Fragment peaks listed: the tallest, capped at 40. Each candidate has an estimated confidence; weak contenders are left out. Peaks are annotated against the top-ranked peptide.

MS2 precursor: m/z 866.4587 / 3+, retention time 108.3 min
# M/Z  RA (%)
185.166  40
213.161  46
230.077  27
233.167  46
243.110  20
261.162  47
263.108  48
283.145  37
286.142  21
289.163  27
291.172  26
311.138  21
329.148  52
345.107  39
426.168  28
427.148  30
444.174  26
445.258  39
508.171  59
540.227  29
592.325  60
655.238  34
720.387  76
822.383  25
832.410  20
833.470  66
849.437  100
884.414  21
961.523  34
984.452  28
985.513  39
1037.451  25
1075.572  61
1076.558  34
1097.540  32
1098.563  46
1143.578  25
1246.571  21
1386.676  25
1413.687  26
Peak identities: none made
Best candidate: unassigned
Measured neutral mass: 2596.354 Da

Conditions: The sample was obtained from Bombyx mori. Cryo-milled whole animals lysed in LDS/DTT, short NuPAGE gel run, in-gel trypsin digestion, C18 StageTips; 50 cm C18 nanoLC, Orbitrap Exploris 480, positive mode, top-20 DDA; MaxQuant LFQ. The sample: material: whole animal; time: egg, freshly laid (white); stage: egg. Proteolysis was carried out with trypsin. Measured on Orbitrap Exploris 480 (HCD).